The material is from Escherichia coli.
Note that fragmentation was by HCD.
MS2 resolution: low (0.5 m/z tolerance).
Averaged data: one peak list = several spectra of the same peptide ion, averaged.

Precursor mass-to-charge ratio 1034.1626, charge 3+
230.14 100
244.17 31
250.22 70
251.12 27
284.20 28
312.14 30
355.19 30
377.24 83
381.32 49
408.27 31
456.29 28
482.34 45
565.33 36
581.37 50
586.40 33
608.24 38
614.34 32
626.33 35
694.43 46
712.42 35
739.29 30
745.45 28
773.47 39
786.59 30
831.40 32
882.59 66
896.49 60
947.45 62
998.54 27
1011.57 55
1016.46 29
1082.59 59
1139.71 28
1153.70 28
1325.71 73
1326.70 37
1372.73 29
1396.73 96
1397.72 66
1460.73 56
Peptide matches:
  TQFMGPEGVGN(deam)ASLSNIAGDAAEGML(+6)VTMPK, 65%
  TQFMGPEGVGNASLSN(deam)IAGDAAEGML(+6)VTMPK, 25%
Positional isomers that this scan does not fully resolve.
Source protein: Leucine-specific-binding protein (livK, P04816)
Residues: 243-273
Protein's organism: Escherichia coli
Identified fragments, taking the likeliest candidate: b2 (230.14); y2 (244.17); b3 (377.24); b5 (565.33); y6 (694.43); b15++ (739.29); b8-NH3 (831.40); y8 (882.59); b9 (947.45); y9 (1011.57); y10 (1082.59); y11 (1153.70); y13 (1325.71); y13 isotope (1326.70); b14-H2O (1372.73); y14 (1396.73); y14 isotope (1397.72)